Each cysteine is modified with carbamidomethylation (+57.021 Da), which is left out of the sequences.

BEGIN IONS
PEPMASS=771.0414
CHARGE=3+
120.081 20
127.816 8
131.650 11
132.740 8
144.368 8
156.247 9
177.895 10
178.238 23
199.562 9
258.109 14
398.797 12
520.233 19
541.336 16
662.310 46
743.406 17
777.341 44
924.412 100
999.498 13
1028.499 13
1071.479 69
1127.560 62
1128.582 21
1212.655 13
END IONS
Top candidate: [Carbamyl]-DVVNRPGFAQLFFDAASEER - 0.35
Neutral mass: 2310.102 Da
Fragment assignments:
| m/z | ion |
|---|---|
| 120.081 | imm. F |
| 258.109 | b2 |
| 520.233 | y4 |
| 662.310 | y6 |
| 777.341 | y7 |
| 924.412 | y8 |
| 999.498 | b9 |
| 1071.479 | y9 |
| 1127.560 | b10 |

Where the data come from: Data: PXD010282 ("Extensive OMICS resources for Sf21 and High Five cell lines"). Organisms in this study: Spodoptera frugiperda and Trichoplusia ni. Sample details: strain: High Five; material: cells; extract: tryptic peptides, high pH reversed-phase prefractionated; method: MaxQuant Andromeda peak list, HCD FTMS. Proteolysis was carried out with trypsin. These are deconvoluted peaks, so an ion of higher charge, the precursor included, can appear at its 1+ m/z.